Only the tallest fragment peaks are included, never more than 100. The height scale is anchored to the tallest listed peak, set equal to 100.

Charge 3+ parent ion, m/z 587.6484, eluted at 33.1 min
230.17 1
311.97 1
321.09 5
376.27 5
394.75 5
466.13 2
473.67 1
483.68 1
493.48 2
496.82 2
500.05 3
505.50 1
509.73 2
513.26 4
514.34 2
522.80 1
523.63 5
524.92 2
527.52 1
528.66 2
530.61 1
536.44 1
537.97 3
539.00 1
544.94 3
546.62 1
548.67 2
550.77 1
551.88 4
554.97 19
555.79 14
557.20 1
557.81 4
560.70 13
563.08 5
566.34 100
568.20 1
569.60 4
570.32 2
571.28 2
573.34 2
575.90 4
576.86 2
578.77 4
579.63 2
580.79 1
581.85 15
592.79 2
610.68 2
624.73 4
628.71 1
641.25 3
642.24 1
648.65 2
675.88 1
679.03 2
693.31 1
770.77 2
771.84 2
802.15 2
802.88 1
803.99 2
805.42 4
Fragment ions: y1 +K[TMT6plex] (376.27); y2 +H (513.26); b4++ (394.75); b7++ +M[Oxidation]NA (560.70); b8++ +Q (624.73); precursor-H2O+++ (581.85)
Hits:
1. [TMT6plex]-RC[Carbamidomethyl]LEM[Oxidation]NAQHK[TMT6plex] (confident)
Error: +0.4 ppm
Share of listed intensity explained: 16%
Bonds covered: 4 of 9
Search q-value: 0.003
Protein match: ornithine carbamoyltransferase (PAPYR_676, M4QW99)
Position in protein: 313-322
Species: Paratrimastix pyriformis
Stretches of unproven order: R1-E4, M5-A7

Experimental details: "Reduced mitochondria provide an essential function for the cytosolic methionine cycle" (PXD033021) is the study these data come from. Sample from Paratrimastix pyriformis. Sample details: material: cells; tmt channels: differential centrifugation subcellular fractions (LOPIT). Protein cleavage by trypsin. Data were collected with CID fragmentation on Orbitrap Fusion. Fragment m/z values are accurate only to about 0.5.